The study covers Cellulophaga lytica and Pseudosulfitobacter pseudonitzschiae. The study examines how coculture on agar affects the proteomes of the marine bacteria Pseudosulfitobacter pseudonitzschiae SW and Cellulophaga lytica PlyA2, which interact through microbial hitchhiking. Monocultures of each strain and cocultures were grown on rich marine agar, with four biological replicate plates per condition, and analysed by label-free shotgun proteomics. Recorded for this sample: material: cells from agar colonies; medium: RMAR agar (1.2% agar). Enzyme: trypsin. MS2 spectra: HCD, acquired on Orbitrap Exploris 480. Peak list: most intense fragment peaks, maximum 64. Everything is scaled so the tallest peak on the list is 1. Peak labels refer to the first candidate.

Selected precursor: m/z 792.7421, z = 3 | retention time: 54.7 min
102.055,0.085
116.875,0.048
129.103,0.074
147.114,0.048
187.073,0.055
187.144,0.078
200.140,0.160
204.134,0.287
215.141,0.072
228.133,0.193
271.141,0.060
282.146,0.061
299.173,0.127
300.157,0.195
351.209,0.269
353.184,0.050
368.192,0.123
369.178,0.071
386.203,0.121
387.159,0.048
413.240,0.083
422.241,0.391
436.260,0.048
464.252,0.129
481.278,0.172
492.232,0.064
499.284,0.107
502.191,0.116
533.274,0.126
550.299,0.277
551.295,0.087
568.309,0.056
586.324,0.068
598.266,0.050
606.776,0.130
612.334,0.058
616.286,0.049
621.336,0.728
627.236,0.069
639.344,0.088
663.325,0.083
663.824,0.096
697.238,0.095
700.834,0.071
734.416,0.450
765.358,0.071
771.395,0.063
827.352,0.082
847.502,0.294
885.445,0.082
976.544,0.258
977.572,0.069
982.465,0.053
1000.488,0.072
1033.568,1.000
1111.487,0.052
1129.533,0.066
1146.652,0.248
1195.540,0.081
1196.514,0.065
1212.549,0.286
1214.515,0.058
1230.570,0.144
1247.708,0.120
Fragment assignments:
y1: 147.11
y2: 204.13
y3: 351.21
y4: 422.24
y5: 550.30
y6: 621.34
y7: 734.42
y8: 847.50
y9: 976.54
y10: 1033.57
y11: 1146.65
y12: 1247.71
b2: 228.13
b3: 299.17
b4: 386.20
b5: 499.28
b6: 586.32
b8: 771.40
b9: 885.45
b10: 1000.49
b11: 1129.53
b12: 1230.57
y1-H2O: 129.10
y5-NH3: 533.27
b3-NH3: 282.15
b4-H2O: 368.19
b4-NH3: 369.18
b5-H2O: 481.28
b6-H2O: 568.31
b7-H2O: 639.34
b10-H2O: 982.47
b11-H2O: 1111.49
b12-H2O: 1212.55
a2: 200.14
int GE: 187.07
int TI-CO: 187.14
int TI: 215.14
int AQA: 271.14
int IGE: 300.16
int IGEL: 413.24
imm(E): 102.06
Shortlist:
  QVASISANNDETIGELIAQAFGK 0.99
Chemical formula: C102H166N28O37
Calculated mass: 2375.1969 Da
Cleavages seen: 20 of 22
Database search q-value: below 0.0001
Order taken from the database: Q1-V2, A7-N8